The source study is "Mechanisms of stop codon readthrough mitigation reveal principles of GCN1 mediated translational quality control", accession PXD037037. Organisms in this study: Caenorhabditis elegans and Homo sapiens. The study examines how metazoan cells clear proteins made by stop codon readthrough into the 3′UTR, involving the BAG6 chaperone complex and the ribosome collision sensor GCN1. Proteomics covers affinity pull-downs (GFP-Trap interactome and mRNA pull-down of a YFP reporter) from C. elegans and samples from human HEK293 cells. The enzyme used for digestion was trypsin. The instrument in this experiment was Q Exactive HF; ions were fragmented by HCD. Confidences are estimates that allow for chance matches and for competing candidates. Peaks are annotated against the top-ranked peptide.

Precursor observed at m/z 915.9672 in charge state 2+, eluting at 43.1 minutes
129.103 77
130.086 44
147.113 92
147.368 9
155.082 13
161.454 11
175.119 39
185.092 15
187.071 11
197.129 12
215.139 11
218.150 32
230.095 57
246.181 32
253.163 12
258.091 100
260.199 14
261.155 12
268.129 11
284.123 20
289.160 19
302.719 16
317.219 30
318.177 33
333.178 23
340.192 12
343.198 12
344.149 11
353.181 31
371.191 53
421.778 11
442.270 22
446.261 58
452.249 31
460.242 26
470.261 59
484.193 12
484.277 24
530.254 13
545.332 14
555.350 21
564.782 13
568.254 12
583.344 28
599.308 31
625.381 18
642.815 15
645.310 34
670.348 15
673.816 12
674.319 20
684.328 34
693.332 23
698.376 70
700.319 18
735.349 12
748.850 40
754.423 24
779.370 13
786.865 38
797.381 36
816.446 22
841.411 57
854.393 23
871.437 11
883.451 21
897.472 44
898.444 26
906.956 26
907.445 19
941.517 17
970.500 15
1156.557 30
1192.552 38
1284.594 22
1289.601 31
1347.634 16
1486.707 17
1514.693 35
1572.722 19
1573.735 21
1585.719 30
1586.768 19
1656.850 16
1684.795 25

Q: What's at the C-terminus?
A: Lysine (K)

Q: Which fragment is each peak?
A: {"y1": 147.11, "y2": 246.18, "y3": 317.22, "y4": 446.26, "b5": 625.38, "b6": 754.42, "b7": 883.45, "b8": 970.50, "b10": 1156.56, "b11": 1284.59, "b11^2": 642.82, "b12^2": 693.33, "b13": 1514.69, "b14": 1585.72, "b15": 1684.80, "y1-H2O": 129.10, "y1-NH3": 130.09, "y10-H2O^2": 530.25, "b2-NH3": 253.16, "b12-H2O^2": 684.33, "b13-H2O^2": 748.85, "a13": 1486.71, "precursor-H2O^2": 906.96, "precursor-NH3^2": 907.45, "int. QLE-H2O": 353.18, "int. QLE": 371.19}

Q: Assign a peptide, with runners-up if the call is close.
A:
#1 LRNQLEESGEQTEAVK	confident, 99%

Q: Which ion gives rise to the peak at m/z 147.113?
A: The ion at m/z 147.113 is y1, corresponding to the last residue (K), charge 1+.

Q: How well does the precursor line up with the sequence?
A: Calculated m/z 915.9632 implies an error of +4.3 ppm.

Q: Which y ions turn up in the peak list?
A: y1, y2, y3 and y4.

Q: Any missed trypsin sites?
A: 1 altogether: after R2.